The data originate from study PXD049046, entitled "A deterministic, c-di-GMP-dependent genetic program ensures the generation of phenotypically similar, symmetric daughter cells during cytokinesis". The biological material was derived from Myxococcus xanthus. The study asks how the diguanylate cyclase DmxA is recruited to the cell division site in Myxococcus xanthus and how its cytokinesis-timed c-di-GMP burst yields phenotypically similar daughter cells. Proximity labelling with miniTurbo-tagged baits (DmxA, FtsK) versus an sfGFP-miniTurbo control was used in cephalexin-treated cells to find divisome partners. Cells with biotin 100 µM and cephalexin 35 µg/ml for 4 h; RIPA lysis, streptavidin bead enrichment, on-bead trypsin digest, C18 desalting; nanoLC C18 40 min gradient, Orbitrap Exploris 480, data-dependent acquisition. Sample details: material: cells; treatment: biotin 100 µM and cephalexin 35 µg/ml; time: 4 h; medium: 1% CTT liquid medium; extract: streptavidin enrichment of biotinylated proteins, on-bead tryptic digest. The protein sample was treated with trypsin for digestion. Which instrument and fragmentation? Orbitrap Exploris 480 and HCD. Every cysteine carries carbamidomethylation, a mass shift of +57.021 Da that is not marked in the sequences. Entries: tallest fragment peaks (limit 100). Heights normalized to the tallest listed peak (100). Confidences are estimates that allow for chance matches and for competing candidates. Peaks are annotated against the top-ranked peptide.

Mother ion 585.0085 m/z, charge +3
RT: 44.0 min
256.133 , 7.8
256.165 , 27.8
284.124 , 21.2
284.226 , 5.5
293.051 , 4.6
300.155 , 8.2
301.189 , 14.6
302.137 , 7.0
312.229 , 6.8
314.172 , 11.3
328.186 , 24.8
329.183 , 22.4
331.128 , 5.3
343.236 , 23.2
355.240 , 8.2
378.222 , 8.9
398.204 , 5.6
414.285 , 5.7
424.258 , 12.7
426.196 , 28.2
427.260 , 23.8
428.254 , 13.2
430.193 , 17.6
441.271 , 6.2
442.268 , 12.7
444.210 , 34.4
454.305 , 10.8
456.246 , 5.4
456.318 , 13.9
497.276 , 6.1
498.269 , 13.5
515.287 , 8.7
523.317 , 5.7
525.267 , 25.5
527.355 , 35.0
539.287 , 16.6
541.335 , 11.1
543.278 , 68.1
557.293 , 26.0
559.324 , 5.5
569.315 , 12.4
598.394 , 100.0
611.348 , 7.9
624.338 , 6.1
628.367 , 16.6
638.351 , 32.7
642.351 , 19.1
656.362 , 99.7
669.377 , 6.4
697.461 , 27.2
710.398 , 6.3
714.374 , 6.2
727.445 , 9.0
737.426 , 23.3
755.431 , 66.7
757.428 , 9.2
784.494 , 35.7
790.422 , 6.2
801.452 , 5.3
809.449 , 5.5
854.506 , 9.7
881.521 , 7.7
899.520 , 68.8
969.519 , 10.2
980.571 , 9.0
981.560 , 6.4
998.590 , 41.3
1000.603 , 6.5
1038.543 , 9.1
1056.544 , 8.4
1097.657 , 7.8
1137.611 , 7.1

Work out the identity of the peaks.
{"y3 +VPK": 343.24, "y4 +L": 456.32, "y5 +A": 527.36, "y6 +A": 598.39, "y7 +V": 697.46, "y8 +S": 784.49, "y9 +D": 899.52, "y10 +V": 998.59, "y11 +V": 1097.66, "b4": 329.18, "b5 +D": 444.21, "b6 +V": 543.28, "b7 +L": 656.36, "b8 +V": 755.43, "b9 +V": 854.51, "b10 +D": 969.52, "y10-H2O": 980.57, "y10-NH3": 981.56, "b5-H2O": 426.20, "b6-H2O": 525.27, "b7-H2O": 638.35, "b8-H2O": 737.43, "b11-H2O": 1038.54, "b12-H2O": 1137.61, "a4": 301.19, "a7": 628.37, "int. AAL": 256.17, "int. VDS-H2O": 284.12, "int. AID": 300.16, "int. VDS": 302.14, "int. VLV": 312.23, "int. VVD": 314.17, "int. IDV": 328.19, "int. IDVL": 441.27}

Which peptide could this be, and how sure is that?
{"SGAIDVLVVDSVAALVPK": "firm, 99%"}

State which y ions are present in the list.
y3, y4, y5, y6, y7, y8, y9, y10 and y11.

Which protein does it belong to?
Protein RecA 2 (recA2, P48292), residues 138 to 155; it is shared, with other genes numbering 1.

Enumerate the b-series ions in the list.
b4, b5, b6, b7, b8, b9 and b10.